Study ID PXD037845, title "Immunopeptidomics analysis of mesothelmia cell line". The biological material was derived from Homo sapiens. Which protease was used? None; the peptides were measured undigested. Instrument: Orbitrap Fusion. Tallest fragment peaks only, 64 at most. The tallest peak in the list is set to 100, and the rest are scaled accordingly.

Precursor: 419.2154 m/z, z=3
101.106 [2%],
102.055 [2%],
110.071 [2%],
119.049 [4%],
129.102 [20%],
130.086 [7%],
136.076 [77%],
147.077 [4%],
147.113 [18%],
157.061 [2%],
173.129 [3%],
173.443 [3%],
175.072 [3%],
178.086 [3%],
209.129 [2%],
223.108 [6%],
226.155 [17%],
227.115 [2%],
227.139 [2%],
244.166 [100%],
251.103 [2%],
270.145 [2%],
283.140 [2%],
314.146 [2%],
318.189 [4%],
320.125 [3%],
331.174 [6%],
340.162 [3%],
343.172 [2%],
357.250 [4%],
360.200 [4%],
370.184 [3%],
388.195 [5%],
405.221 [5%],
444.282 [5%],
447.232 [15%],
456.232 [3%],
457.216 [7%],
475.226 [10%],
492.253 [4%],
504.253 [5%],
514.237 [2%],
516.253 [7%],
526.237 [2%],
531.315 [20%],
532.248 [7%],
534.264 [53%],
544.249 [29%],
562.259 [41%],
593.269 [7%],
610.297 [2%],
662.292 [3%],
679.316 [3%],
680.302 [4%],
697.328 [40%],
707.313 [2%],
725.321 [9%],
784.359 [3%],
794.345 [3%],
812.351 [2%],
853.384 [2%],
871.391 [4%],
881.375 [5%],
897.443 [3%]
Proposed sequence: SSRGSSYSSIPK
Probability: 0.99
Close rivals: none in contention
PTMs: none | Formula: C52H86N16O20 | Calculated mass: 1254.6204 Da | Intensity explained: 84% | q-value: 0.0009 | Protein's organism: Homo sapiens | Neutral mass: 1254.624 Da | Stretches of unproven order: none
Peak identities: 101.106 imm. K, 129.102 y1-H2O, 130.086 y1-NH3, 136.076 imm. Y, 147.077 a2, 147.113 y1, 157.061 b2-H2O, 175.072 b2, 223.108 internal SY-CO, 226.155 y2-H2O, 227.139 y2-NH3, 244.166 y2, 251.103 internal SY, 314.146 b3-NH3, 331.174 b3, 357.250 y3, 360.200 a4, 370.184 b4-H2O, 388.195 b4, 444.282 y4, 447.232 a5, 457.216 b5-H2O, 475.226 b5, 531.315 y5, 534.264 a6, 544.249 b6-H2O, 562.259 b6, 697.328 a7, 707.313 b7-H2O, 725.321 b7, 784.359 a8, 794.345 b8-H2O, 812.351 b8, 881.375 b9-H2O